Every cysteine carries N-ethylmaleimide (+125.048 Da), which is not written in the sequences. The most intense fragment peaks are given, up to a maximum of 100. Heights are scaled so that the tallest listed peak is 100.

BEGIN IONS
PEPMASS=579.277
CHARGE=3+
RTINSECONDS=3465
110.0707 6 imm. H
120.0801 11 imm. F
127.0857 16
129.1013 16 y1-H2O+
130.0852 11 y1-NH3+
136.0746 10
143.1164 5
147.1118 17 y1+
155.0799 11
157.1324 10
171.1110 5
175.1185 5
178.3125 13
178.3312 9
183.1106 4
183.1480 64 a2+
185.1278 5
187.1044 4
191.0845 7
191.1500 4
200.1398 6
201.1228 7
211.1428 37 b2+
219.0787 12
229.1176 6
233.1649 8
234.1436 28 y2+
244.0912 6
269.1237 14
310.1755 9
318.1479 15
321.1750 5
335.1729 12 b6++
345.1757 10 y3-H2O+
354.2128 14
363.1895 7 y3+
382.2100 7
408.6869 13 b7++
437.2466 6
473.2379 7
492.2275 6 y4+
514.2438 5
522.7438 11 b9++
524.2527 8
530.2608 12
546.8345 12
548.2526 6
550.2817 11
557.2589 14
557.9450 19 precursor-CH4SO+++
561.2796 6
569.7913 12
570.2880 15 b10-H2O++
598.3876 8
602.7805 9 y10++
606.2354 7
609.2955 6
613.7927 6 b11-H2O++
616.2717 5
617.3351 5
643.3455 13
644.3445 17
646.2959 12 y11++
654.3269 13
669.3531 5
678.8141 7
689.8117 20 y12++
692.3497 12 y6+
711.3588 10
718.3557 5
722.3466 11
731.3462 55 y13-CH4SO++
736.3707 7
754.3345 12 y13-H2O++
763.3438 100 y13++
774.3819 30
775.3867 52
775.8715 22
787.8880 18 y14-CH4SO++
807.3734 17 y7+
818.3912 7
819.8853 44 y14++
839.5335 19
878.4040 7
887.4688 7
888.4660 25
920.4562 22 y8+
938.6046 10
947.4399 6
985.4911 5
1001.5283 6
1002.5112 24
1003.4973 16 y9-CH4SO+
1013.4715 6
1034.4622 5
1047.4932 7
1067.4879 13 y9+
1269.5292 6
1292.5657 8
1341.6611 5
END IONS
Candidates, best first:
#1 PLFSSHM[+15.9949]LDLSEESK (99%)
Modified residues: oxidation on M7
Theoretical neutral mass: 1734.8135 Da
Cleavages seen: 13 of 14
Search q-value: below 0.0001
Observed mass: 1734.809 Da
Peptide ends: one end was not made by the enzyme
Residues the ladder does not order: L10-S11

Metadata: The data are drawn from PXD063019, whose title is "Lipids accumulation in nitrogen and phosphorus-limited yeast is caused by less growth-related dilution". Organisms in this study: Yarrowia lipolytica and Rhodotorula toruloides. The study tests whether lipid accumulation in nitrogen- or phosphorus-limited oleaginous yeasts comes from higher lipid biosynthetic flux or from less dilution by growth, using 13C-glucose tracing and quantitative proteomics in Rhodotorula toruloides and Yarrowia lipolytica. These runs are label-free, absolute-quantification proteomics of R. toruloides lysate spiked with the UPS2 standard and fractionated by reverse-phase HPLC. Sample details: strain: IFO0880; material: cells; method: label-free data-dependent acquisition, Orbitrap Fusion Lumos. The protein sample was treated with trypsin for digestion. How were the ions fragmented? By HCD.